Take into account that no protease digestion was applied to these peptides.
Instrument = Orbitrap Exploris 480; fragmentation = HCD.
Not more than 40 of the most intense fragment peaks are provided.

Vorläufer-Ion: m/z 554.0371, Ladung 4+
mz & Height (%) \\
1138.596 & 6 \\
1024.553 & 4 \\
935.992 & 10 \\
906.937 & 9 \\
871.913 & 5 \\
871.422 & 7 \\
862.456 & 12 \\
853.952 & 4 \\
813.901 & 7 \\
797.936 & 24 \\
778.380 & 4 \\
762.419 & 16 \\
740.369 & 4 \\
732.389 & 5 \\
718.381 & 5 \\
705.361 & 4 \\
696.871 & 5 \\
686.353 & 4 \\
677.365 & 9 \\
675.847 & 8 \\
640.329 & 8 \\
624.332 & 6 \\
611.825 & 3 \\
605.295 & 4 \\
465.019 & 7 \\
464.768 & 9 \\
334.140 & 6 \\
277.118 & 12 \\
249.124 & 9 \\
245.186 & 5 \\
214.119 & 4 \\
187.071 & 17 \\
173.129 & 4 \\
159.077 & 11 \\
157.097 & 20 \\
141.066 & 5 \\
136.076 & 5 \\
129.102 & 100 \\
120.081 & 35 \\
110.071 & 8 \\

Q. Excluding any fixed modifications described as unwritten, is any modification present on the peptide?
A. No, nothing to report.

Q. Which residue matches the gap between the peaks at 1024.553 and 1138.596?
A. A residue mass of 114.043, that of asparagine (N), matches the observed gap of 114.043.

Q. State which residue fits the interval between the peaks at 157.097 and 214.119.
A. Subtraction gives 57.022, which matches the residue mass of glycine (G) (57.021).

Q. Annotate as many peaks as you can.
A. 110.071 -> H immonium; 120.081 -> F immonium; 129.102 -> a2; 157.097 -> b2; 159.077 -> internal GE-CO; 187.071 -> internal GE; 214.119 -> b3; 245.186 -> y2; 249.124 -> internal EF-CO; 277.118 -> internal EF; 334.140 -> internal GEF; 624.332 -> y17(3+); 677.365 -> y12(2+); 686.353 -> y19(3+); 762.419 -> y14(2+); 797.936 -> y15(2+); 853.952 -> y16-NH3(2+); 862.456 -> y16(2+); 935.992 -> y17(2+); 1024.553 -> y9; 1138.596 -> y10

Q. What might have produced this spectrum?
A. GVGEFEAGISKNGQTREHALL (secure)

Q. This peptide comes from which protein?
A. Elongation factor 1-alpha 1 (EEF1A1, P68104, Homo sapiens), residues 119 to 139 (other genes whose proteins hold it: 2).

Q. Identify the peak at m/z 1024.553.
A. m/z 1024.553, ion y9, the last 9 residues (GQTREHALL), charge 1+.